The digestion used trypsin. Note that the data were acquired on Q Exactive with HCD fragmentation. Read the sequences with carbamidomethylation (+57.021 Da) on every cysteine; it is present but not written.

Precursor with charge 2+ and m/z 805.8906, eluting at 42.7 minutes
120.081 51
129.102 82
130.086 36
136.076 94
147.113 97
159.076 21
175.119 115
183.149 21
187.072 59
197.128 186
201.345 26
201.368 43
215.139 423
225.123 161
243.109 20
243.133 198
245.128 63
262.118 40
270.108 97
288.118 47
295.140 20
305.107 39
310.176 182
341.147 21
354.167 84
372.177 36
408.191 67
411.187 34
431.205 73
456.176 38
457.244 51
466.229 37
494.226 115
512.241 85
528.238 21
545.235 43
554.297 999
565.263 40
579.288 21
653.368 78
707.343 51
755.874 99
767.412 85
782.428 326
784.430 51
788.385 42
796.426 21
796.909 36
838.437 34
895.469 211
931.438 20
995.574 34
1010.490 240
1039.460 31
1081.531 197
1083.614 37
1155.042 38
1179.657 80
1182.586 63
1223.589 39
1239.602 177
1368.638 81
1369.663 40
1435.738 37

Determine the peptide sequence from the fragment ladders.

The precursor at m/z 805.8906 with charge 2+ has a neutral mass of 1609.767 Da.

Take water plus a proton (19.018) as the start and read the y series from the C-terminus:
y1 147.113: +128.095 = K
y2 310.176: +163.063 = Y
y3 457.244: +147.068 = F
y4 554.297: +97.053 = P
y5 653.368: +99.071 = V
y6 767.412: +114.044 = N
y7 838.437: +71.025 = A
y8 895.469: +57.032 = G
y9 1010.490: +115.021 = D
y10 1081.531: +71.041 = A
y11 1182.586: +101.055 = T
y12 1239.602: +57.016 = G
y13 1368.638: +129.036 = E
Delta mass, final y ion to intact peptide (MH+): 242.14 = a gap that could be E + L/I, or K + N

From a start of one proton (1.007), the b ions read from the N-terminal end:
b2 243.133: +242.126 = a gap that could be E + L/I, or K + N
b3 372.177: +129.044 = E

What the steps support is <242.126>EGTADGANVPFYK; they leave the rest open.

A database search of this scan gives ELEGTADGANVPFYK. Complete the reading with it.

242.126 Da is EL, whose residues add up to 242.127.
The whole peptide comes to 1609.762 Da, against 1609.767 measured.

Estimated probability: 0.99
Ion assignments:
120.081 Imm-F
129.102 y1-H2O
130.086 y1-NH3
136.076 Imm-Y
147.113 y1
159.076 internal GT
187.072 internal EG
197.128 internal VP
215.139 a2
225.123 b2-H2O
243.109 internal GAN
243.133 b2
245.128 internal PF
270.108 internal EGT-H2O
288.118 internal EGT
310.176 y2
354.167 b3-H2O
372.177 b3
408.191 internal PFY
411.187 b4-H2O
457.244 y3
512.241 b5-H2O
554.297 y4
653.368 y5
767.412 y6
838.437 y7
895.469 y8
1010.490 y9
1039.460 b11-H2O
1081.531 y10
1182.586 y11
1239.602 y12
1368.638 y13